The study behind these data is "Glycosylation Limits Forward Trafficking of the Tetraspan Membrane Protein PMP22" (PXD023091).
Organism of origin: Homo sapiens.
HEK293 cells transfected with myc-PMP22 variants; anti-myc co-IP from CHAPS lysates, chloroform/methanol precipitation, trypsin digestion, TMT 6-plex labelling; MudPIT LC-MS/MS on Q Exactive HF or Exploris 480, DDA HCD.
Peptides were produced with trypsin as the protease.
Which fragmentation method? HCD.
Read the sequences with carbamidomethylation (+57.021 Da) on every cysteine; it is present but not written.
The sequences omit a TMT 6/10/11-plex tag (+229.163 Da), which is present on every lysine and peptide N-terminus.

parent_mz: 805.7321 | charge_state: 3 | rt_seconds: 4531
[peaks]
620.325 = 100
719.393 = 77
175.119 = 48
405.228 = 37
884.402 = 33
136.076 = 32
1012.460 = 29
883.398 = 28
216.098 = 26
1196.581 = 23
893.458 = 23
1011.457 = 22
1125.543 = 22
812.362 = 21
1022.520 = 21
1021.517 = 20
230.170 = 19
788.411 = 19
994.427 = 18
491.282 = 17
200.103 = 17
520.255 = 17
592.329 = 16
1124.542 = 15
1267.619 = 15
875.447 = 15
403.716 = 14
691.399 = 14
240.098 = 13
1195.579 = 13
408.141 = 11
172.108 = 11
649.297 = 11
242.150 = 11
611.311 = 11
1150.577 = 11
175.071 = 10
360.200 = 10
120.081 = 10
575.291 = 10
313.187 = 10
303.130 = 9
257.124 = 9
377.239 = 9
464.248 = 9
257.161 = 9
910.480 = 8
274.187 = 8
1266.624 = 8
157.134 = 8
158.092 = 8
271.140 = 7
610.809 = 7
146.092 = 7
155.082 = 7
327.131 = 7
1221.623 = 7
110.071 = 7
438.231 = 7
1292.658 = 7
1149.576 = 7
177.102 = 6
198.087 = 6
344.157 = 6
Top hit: FNEVSSQQAAIQAYEDMVR
Probability: 99%
Lower-ranked matches: -
Modifications: only the fixed ones
Calculated monoisotopic mass: 2414.1739 Da
Cleavages seen: 17 of 18
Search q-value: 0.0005
Source protein: Ferroptosis suppressor protein 1 (AIFM2, Q9BRQ8)
Position in protein: 119-137
Taxon: Homo sapiens
Residues whose order the peaks leave open: none
Peak annotations: Imm-F 120.08, Imm-Y 136.08, y1-NH3+ 158.09, QA-CO internal 172.11, SS internal 175.07, y1+ 175.12, SQ-H2O internal 198.09, QA internal 200.10, SQ internal 216.10, intact tag 230.17, IQ internal 242.15, QQ internal 257.12, y2-NH3+ 257.16, QAA internal 271.14, y2+ 274.19, SSQ internal 303.13, AIQ internal 313.19, SQQ internal 344.16, b1+ 377.24, y3+ 405.23, YED internal 408.14, b2+ 491.28, y4+ 520.26, a3+ 592.33, b3+ 620.33, y5+ 649.30, a4+ 691.40, b4+ 719.39, b5-H2O+ 788.41, y6+ 812.36, b6-H2O+ 875.45, y7+ 883.40, b6+ 893.46, y8-NH3+ 994.43, y8+ 1011.46, b7+ 1021.52, b7+ M+1 1022.52, y9+ 1124.54, b8+ 1149.58, y10+ 1195.58, y11+ 1266.62